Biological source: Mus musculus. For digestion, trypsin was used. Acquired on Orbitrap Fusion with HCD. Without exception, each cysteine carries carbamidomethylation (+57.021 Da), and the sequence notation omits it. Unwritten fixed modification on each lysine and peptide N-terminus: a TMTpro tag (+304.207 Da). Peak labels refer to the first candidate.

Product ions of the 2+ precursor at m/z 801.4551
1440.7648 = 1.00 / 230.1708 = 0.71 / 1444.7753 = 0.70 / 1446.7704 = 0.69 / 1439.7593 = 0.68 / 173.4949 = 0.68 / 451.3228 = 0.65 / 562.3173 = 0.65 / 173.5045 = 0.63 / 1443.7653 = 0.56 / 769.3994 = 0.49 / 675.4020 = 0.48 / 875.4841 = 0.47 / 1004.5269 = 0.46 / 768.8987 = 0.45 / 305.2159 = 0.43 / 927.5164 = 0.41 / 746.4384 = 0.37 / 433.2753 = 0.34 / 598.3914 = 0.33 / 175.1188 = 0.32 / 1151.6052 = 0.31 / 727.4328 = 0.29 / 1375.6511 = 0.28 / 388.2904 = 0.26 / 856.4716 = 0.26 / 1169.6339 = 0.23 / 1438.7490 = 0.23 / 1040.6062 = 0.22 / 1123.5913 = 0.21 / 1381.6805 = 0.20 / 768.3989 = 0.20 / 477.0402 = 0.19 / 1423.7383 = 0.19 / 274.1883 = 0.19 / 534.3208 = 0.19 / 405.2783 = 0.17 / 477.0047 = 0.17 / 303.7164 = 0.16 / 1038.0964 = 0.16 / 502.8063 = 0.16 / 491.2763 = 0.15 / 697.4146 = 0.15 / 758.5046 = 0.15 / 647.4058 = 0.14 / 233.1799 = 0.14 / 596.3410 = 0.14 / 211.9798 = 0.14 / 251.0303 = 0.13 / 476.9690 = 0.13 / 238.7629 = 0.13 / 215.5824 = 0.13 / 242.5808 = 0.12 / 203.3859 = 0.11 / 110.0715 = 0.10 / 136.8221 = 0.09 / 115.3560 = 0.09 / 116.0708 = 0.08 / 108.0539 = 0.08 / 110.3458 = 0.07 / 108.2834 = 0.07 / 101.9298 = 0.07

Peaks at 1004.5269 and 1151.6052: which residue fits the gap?
The gap equals 147.0783 and corresponds to phenylalanine (F), which has a residue mass of 147.0684.

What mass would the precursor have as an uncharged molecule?
1600.896 Da. Working: subtract the proton mass 1.00728 from the m/z, then multiply by 2.

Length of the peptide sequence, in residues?
8 amino acid residues.

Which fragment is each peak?
451.3228: y1 +K
598.3914: y2 +F
727.4328: y3 +E
856.4716: y4 +Q[+0.9840]
927.5164: y5 +A
1040.6062: y6 +I
1169.6339: y7 +E
433.2753: b1 +Q
562.3173: b2 +E
675.4020: b3 +I
746.4384: b4 +A
875.4841: b5 +Q[+0.9840]
1004.5269: b6 +E
1151.6052: b7 +F
405.2783: a1
534.3208: a2
647.4058: a3
305.2159: cleaved tag

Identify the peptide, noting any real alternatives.
#1 QEIAQ[+0.9840]EFK, probability 99%

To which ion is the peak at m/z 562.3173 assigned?
It is b2 at m/z 562.3173: the first 2 residues (QE), charge 1+.

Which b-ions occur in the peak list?
b1, b2, b3, b4, b5, b6 and b7.

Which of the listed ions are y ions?
y1, y2, y3, y4, y5, y6 and y7.

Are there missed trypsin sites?
Missed sites: 0.